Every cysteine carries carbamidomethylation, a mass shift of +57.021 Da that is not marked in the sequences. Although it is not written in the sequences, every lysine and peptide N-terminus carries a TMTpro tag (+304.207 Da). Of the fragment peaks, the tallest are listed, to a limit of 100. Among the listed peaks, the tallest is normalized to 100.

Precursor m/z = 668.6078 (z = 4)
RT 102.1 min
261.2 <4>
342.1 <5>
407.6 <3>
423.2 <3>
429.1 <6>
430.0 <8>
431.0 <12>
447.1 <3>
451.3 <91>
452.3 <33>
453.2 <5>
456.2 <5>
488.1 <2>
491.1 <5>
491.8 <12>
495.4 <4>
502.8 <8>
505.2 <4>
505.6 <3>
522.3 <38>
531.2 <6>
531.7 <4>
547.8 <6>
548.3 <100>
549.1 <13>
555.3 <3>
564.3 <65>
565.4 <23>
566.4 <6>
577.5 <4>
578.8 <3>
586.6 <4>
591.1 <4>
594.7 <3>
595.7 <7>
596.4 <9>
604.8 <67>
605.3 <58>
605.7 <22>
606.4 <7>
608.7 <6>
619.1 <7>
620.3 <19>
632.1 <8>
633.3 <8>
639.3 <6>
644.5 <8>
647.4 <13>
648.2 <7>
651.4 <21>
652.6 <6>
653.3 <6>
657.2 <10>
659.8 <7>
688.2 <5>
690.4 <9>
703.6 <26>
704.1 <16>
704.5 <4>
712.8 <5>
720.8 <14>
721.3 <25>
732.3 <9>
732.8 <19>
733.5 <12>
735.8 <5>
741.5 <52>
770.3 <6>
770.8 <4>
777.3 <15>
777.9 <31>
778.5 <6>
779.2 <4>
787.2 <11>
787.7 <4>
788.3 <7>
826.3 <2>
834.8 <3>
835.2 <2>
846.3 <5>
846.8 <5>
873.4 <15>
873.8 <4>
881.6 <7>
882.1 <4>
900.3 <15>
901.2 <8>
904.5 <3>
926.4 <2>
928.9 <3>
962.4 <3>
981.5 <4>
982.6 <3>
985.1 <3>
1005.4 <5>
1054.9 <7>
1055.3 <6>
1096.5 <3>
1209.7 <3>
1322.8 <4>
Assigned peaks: y1 +K at 451.3 | y2 +L at 564.3 | y8^2 at 647.4 | y10^2 +IG at 732.8 | y13^2 +ANL at 881.6 | b6 at 981.5 | b7^2 +N at 548.3 | b8^2 +L at 604.8 | b10^2 +IG at 690.4 | y2 isotope at 565.4 | b6 isotope at 982.6
Proposed peptide: FSEELANLIGCEPEDVLK, very high, 99%
Modifications: only the fixed ones
Theoretical neutral mass: 2670.4072 Da
Precursor neutral mass: 2670.402 Da

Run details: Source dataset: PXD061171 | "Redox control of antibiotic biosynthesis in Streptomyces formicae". Sample origin: Streptomyces formicae. The study examines how the formicamycin biosynthetic gene cluster in Streptomyces formicae is regulated by its pathway-specific regulators, including the redox-sensitive MarR-family repressor ForJ. Whole-cell proteomics compared wild type with a forJ deletion mutant grown on solid medium, using TMT16plex multiplexing with high-pH reversed-phase fractionation. Experimental condition: material: whole-cell biomass; medium: SFM agar; time: 5 days growth. Proteins were digested with trypsin. These are CID spectra acquired on Orbitrap Eclipse. Fragment m/z values are accurate only to about 0.5.